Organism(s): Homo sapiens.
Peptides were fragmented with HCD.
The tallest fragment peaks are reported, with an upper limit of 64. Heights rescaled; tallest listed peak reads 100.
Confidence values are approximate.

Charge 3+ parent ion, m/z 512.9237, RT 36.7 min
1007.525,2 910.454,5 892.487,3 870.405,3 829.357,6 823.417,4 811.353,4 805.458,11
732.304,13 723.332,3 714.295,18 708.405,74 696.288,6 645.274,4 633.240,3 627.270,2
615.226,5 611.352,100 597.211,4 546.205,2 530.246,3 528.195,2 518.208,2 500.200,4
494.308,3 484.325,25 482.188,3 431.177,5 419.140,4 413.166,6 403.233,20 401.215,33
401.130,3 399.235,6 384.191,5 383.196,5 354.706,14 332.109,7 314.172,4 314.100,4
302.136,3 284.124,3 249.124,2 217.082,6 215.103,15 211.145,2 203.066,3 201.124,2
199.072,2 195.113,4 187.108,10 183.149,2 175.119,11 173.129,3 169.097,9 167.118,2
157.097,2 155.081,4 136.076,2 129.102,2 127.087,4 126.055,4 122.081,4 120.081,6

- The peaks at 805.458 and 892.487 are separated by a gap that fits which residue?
  Gap 87.029: serine (S), residue mass 87.032.

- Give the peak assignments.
  y5 (611.352), y6 (708.405), y3 (401.215), y7++ (403.233), b7-H2O (714.295), b2 (215.103), y6++ (354.706), b7 (732.304), y7 (805.458), y1 (175.119), a2 (187.108), int. SED (332.109), int. SE (217.082), b8 (829.357), b4-H2O (383.196), int. DVSE (431.177), y3-NH3 (384.191), b3 (314.172), b6 (645.274), int. PP (195.113), b8-H2O (811.353), int. SED-H2O (314.100), int. SEDS (419.140), int. DVS-H2O (284.124), y8 (892.487), b5 (530.246), int. DS (203.066), int. DVS (302.136), int. PL-CO (183.149), int. PL (211.145), int. SE-H2O (199.072), y9 (1007.525), int. PP-CO (167.118)

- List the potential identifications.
  1) VDVSEDSPPPLPER, 99%

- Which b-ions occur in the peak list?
  b2, b3, b5, b6, b7 and b8.

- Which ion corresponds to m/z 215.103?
  Peak at m/z 215.103, assigned b2: the first 2 residues (VD), charge 1+.

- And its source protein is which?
  Tyrosine-protein phosphatase non-receptor type 12 (PTPN12, Q05209), residues 667 to 680.